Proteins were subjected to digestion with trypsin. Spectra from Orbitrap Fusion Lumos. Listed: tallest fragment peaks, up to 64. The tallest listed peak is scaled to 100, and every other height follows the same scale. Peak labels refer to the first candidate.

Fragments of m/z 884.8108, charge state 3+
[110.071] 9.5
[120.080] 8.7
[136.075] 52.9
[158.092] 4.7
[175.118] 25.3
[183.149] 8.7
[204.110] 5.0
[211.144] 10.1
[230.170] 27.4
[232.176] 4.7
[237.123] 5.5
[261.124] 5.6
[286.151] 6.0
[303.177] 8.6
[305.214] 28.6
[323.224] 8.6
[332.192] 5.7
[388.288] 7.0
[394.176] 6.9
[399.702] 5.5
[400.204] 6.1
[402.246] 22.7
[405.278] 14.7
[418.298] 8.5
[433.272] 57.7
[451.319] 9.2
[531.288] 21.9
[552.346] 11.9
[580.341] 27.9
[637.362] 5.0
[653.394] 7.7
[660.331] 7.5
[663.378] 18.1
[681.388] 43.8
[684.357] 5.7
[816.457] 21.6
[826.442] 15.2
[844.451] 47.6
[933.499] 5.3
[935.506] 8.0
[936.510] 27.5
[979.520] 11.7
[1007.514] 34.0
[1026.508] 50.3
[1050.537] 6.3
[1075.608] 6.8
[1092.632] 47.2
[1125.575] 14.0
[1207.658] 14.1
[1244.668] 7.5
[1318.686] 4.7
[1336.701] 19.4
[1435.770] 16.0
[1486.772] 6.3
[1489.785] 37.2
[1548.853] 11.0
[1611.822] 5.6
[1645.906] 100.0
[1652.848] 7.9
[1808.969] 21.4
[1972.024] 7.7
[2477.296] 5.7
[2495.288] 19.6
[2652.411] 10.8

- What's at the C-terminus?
  R, arginine.

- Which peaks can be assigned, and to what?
  175.118 y1+ | 303.177 y2+ | 402.246 y3+ | 531.288 y4+ | 660.331 y5+ | 1092.632 y6+ | 1207.658 y7+ | 1336.701 y8+ | 1435.770 y9+ | 1548.853 y10+ | 1645.906 y11+ | 1808.969 y12+ | 1972.024 y13+ | 433.272 b1+ | 580.341 b2+ | 681.388 b3+ | 844.451 b4+ | 1007.514 b5+ | 158.092 y1-NH3+ | 286.151 y2-NH3+ | 1075.608 y6-NH3+ | 1318.686 y8-H2O+ | 663.378 b3-H2O+ | 826.442 b4-H2O+ | 405.278 a1+ | 552.346 a2+ | 653.394 a3+ | 816.457 a4+ | 979.520 a5+ | 2652.411 parent+ | 183.149 int PL-CO | 211.144 int PL | 261.124 int YP | 120.080 immonium F | 136.075 immonium Y | 305.214 cleaved tag

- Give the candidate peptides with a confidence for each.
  {"[TMTpro]-QFTYYPLVEDK[TMTpro]EEVQR": "99%"}

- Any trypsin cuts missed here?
  1 (after K11).

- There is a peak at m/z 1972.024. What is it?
  Peak m/z 1972.024 -> y13+: the last 13 residues (YYPLVEDKEEVQR), charge 1+.

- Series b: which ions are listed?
  b1, b2, b3, b4 and b5.